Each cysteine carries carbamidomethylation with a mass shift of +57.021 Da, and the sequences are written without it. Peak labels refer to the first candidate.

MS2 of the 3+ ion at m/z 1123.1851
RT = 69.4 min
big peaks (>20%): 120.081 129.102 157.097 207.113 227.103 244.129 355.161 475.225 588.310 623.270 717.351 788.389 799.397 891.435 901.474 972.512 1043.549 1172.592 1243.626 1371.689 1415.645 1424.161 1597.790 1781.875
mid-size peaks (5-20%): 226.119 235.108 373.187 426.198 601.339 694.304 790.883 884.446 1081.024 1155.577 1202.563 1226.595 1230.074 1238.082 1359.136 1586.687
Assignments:
m/z 788.39: y7
m/z 1043.55: y10
m/z 901.47: y8
m/z 972.51: y9
m/z 1172.59: y11
m/z 129.10: a2
m/z 1243.63: y12
m/z 717.35: y6
m/z 244.13: b3
m/z 588.31: y5
m/z 355.16: int. PEQ
m/z 157.10: b2
m/z 120.08: imm(F)
m/z 799.40: y15^2
m/z 207.11: int. SF-CO
m/z 227.10: int. PE
m/z 1371.69: y13
m/z 891.44: y17^2
m/z 1597.79: y15
m/z 1781.88: y17
m/z 475.23: y4
m/z 1586.69: b15
m/z 426.20: int. PEQA
m/z 373.19: b4-H2O
m/z 226.12: b3-H2O
m/z 884.45: y8-NH3
m/z 1081.02: y21^2
m/z 1155.58: y11-NH3
m/z 790.88: y15-NH3^2
m/z 1238.08: y24^2
m/z 1226.60: y12-NH3
m/z 1359.14: y26^2
m/z 1202.56: y23^2
m/z 235.11: int. SF
Candidate sequences: {"GVSFMENQAGWHGNAPSPEQAEAALAELRGEN": "99%"}
Elemental formula: C143H215N43O50S; Monoisotopic mass: 3366.5324 Da; Explained intensity: 90%; Backbone bonds with an ion: 18 of 31; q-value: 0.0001; Source protein: Transketolase (GQ588_14215, A0A857DLW0); Organism: Dehalobacter restrictus

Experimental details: The sample material stems from Dehalobacter restrictus. Cell-free extracts and soluble and membrane fractions from cultures grown on H2 with tetrachloroethene were analysed by discovery shotgun proteomics. These runs guided peptide selection for a targeted, heavy-peptide quantification. The proteins underwent trypsin digestion. Spectra were recorded on Orbitrap Exploris 480 using HCD fragmentation.